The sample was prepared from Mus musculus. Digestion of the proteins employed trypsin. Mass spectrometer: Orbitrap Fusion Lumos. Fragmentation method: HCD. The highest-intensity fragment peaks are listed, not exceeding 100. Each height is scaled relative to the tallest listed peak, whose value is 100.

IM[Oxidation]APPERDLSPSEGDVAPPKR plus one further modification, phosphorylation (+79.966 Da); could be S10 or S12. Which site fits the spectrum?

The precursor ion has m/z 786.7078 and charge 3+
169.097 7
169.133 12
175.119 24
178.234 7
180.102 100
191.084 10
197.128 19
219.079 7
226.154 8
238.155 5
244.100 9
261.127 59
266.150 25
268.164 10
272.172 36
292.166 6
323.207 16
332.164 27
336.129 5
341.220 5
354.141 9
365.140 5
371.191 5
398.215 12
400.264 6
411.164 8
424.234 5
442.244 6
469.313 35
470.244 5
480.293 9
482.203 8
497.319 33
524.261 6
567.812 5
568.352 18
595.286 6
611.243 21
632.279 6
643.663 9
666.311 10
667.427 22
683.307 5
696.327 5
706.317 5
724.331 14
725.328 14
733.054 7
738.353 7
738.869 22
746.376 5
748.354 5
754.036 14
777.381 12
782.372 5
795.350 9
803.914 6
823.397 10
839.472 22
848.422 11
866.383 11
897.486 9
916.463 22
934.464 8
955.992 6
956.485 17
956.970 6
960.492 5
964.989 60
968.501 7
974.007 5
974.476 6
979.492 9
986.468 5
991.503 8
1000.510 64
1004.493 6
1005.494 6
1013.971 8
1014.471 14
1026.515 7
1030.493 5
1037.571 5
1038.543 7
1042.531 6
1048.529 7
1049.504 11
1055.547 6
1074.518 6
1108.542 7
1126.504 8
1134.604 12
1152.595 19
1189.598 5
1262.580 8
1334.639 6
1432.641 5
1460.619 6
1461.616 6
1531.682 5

Modification at S10 explains y10 at 1055.547 and y11 at 1152.595; modification at S12 does not. The site turns out to be S10: IM[Oxidation]APPERDLS[Phospho]PSEGDVAPPKR.

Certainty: secure
Peak assignments:
* 1000.510 = y19-H3PO4^2
* 964.989 = y18-H3PO4^2
* 261.127 = b2
* 497.319 = y4
* 332.164 = b3
* 266.150 = int(APP)
* 175.119 = y1
* 839.472 = y8
* 667.427 = y6
* 916.463 = y17-H3PO4^2
* 1152.595 = y11
* 197.128 = b2-CH4SO
* 568.352 = y5
* 323.207 = int(PPK)
* 754.036 = prec-H3PO4^3
* 1014.471 = y18^2 iso1
* 1134.604 = y11-H2O
* 1049.504 = y19^2
* 268.164 = b3-CH4SO
* 480.293 = y4-NH3
* 1013.971 = y18^2
* 968.501 = y9
* 1108.542 = b10-H3PO4
* 1055.547 = y10
* 400.264 = y3
* 595.286 = int(PPERD)